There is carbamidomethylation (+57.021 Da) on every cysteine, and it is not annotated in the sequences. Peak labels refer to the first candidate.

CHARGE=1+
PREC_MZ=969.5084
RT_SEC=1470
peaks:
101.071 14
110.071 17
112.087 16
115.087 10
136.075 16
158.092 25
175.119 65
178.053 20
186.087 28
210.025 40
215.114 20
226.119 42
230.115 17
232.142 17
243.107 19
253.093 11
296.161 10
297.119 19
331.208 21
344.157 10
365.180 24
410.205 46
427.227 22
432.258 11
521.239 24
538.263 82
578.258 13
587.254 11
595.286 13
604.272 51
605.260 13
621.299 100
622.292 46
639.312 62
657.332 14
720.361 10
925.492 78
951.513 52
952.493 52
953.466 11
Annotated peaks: 101.071 is Q immonium; 112.087 is R-NH3 immonium; 158.092 is internal-AN-CO; 175.119 is y1; 186.087 is internal-AN; 215.114 is internal-NQ-CO; 230.115 is internal-QT; 232.142 is y2; 243.107 is internal-NQ; 296.161 is b3; 331.208 is y3; 344.157 is internal-NQT; 410.205 is b4; 432.258 is y4; 521.239 is b5-NH3; 538.263 is b5; 621.299 is b6-H2O; 639.312 is b6; 657.332 is y6-NH3; 951.513 is precursor-H2O; 952.493 is precursor-NH3
Peptide call: (pyro)-QLANQTVGR
Estimated probability: 0.99
Modifications: cyclisation to pyroglutamate on the N-terminus
Theoretical neutral mass: 968.5039 Da
Mass error: -2.9 ppm
Matched intensity: 60%
Backbone bonds with an ion: 6 of 8
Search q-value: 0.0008
Measured neutral mass: 968.501 Da
Stretches of unproven order: Q1-A3

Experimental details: The sample was prepared from Mus musculus. The protease here was trypsin. These spectra were measured on Q Exactive HF.